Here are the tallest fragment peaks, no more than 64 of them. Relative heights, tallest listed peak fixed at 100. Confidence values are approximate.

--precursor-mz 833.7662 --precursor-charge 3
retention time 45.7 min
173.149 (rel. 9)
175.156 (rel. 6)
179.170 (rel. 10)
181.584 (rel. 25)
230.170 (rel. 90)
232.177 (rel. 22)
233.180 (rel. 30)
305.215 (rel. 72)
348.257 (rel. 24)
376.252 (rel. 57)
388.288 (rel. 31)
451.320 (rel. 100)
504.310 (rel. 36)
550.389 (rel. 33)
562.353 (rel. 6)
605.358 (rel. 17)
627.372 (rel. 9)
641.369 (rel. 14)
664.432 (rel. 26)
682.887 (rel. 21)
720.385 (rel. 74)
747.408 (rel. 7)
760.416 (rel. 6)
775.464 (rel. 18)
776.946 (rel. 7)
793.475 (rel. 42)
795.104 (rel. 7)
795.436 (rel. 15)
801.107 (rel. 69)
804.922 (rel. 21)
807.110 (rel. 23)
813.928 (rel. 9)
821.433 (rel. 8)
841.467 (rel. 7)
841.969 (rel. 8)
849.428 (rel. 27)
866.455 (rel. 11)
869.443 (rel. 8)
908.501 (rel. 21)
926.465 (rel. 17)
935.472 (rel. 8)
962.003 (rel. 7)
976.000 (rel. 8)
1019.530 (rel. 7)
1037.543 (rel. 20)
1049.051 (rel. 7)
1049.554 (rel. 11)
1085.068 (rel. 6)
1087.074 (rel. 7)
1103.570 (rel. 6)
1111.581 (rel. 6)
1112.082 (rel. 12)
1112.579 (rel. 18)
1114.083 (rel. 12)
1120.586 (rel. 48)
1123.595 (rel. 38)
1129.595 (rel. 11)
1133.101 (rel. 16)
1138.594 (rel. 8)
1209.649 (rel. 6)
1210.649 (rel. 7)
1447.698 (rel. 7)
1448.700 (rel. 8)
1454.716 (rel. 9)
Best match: [TMTpro]-AQTDEK[TMTpro]T[Phospho]EDENVK[TMTpro]
Probability: 99%
Theoretical neutral mass: 2498.2723 Da | Mass error: +1.8 ppm | Bonds covered: 12 of 12 | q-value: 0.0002 | Taxon: Plasmodium falciparum | Neutral mass: 2498.277 Da | Order not shown by the fragments: none
Fragment assignments: 451.320 y1, 720.385 b4, 305.215 intact tag, 801.107 parent-H3PO4 3+, 376.252 b1, 1120.586 y7-H3PO4, 793.475 y4, 504.310 b2, 550.389 y2, 849.428 b5, 664.432 y3, 348.257 a1, 908.501 y5, 804.922 b9-H3PO4 2+, 682.887 b7-H3PO4 2+, 1037.543 y6, 775.464 y4-H2O, 926.465 b11-H3PO4 2+, 605.358 b3, 641.369 b6 2+, 841.969 y9-H3PO4 2+ 13C, 976.000 b12-H3PO4 2+, 869.443 b10-H3PO4 2+, 821.433 a5, 1019.530 y6-H2O, 841.467 y9-H3PO4 2+, 747.408 b8-H3PO4 2+, 776.946 y8-H3PO4 2+, 562.353 int. EK[TMTpro]

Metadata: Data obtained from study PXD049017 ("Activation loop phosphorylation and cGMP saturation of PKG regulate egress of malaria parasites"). Taxonomy: Plasmodium falciparum 3D7. Recorded for this sample: strain: 3D7; material: schizonts; treatment: compound 2 for 2 h then washout for 15 min; extract: phosphopeptides (SMOAC TiO2 and Fe-NTA), high pH reversed-phase fraction; tmt mix: PKG-GFP control, pkg T695A and pkg T695E lines (rapamycin treated), 3 biological x 2 technical replicates; fraction: 4. Proteins were digested with trypsin. Run on Orbitrap Eclipse, fragmented with HCD.